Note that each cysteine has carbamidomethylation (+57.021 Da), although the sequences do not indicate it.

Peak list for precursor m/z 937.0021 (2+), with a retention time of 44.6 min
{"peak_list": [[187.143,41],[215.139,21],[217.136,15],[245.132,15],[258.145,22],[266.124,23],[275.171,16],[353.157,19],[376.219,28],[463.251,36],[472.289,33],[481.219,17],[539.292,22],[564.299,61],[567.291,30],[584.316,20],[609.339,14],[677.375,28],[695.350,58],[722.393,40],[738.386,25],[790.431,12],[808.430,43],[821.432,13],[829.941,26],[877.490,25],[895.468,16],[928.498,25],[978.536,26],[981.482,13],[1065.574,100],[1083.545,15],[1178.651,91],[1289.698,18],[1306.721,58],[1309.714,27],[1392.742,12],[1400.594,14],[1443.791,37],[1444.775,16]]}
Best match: TISQHQISTSIITSTQK, 99%
Share of listed intensity explained: 86%
Cleavages seen: 13 of 16
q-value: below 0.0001
Taxon: Homo sapiens
Order taken from the database: T1-I2, S3-Q4, Q16-K17
Assignments: a2 (187.143) | b2 (215.139) | y2-NH3 (258.145) | int QH (266.124) | y2 (275.171) | int SQH (353.157) | y3 (376.219) | y4 (463.251) | int SQHQ (481.219) | a5 (539.292) | y5 (564.299) | b5 (567.291) | y6 (677.375) | b6 (695.350) | y13²⁺ (722.393) | b7-H2O (790.431) | b7 (808.430) | y15-NH3²⁺ (821.432) | y15²⁺ (829.941) | y8 (877.490) | b8 (895.468) | precursor-NH3²⁺ (928.498) | y9 (978.536) | y10 (1065.574) | b10 (1083.545) | y11 (1178.651) | y12-NH3 (1289.698) | y12 (1306.721) | b12 (1309.714) | b13-H2O (1392.742) | y13 (1443.791)

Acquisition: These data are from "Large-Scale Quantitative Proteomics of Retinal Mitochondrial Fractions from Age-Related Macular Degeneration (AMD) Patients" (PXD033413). Taxonomy: Homo sapiens. The sample: material: retinal pigment epithelium, organelle-enriched fraction; clinical group: no AMD (Minnesota Grading System stage 1). Protease: trypsin. Instrument used: Orbitrap Fusion Lumos.